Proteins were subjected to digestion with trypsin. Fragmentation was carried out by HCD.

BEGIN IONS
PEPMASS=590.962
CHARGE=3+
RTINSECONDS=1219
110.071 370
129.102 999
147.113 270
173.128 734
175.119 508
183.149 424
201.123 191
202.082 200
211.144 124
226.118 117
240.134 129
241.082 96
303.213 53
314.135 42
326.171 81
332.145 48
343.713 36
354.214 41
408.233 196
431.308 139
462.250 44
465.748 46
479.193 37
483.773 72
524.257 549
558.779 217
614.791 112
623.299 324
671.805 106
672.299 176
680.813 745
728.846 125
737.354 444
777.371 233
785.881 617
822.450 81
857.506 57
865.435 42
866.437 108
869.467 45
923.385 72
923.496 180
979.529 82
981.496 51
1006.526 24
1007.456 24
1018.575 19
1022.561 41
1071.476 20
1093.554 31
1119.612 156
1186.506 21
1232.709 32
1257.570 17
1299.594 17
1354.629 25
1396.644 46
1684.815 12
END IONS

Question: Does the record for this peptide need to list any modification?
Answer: No, there is none to report.

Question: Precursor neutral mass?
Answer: It is 1769.864 Da, since (m/z − 1.00728) × 3 gives that value.

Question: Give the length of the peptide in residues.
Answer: It contains 15 residues.

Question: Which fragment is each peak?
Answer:
- 175.119: y1
- 343.713: y5++
- 408.233: y6++
- 465.748: y7++
- 558.779: y9++
- 623.299: y10++
- 680.813: y11++
- 737.354: y12++
- 785.881: y13++
- 524.257: y13+++
- 201.123: b2
- 614.791: y10-NH3++
- 671.805: y11-H2O++
- 672.299: y11-NH3++
- 728.846: y12-NH3++
- 777.371: y13-NH3++
- 173.128: a2
- 183.149: int. IP-CO
- 211.144: int. IP
- 326.171: int. PLD

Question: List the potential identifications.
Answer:
#1 SIPLDEGEDEAQRRR (confidence 99%)